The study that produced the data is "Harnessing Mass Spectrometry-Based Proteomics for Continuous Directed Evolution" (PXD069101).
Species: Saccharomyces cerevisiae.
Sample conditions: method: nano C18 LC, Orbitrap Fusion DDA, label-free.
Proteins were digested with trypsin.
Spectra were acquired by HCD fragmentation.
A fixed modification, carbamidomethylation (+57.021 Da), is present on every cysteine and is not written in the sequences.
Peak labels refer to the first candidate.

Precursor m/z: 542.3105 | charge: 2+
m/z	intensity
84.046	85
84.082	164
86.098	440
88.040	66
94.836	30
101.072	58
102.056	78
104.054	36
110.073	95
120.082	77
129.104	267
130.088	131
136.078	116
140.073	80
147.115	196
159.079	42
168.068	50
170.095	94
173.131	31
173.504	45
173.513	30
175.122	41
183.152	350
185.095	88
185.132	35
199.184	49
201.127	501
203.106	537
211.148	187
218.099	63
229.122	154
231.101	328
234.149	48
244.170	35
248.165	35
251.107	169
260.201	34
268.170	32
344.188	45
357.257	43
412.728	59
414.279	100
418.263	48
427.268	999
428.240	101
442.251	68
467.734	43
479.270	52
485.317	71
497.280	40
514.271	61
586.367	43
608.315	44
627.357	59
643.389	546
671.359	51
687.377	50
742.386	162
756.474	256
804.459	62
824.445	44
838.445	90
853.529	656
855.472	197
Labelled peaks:
147.12  y1 +K
260.20  y2 +L
357.26  y3 +P
414.28  y4 +G
485.32  y5 +A
586.37  y6 +T
643.39  y7 +G
756.47  y8 +L
853.53  y9 +P
427.27  y9^2
231.10  b2 +TE
129.10  y1-18
130.09  y1-17
418.26  y9-18^2
203.11  a2
159.08  int(GT)
183.15  int(PL-28)
211.15  int(PL)
268.17  int(PLG)
497.28  int(PLGTAG)
84.05  immonium E-18
84.08  immonium K-17
86.10  immonium L/I
102.06  immonium E
First choice: TEPLGTAGPLK
Conf.: almost certain
Mods: none | Formula: C48H82N12O16 | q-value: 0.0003 | Taxon: Saccharomyces cerevisiae | Observed mass: 1082.606 Da | Order not shown by the fragments: T1-E2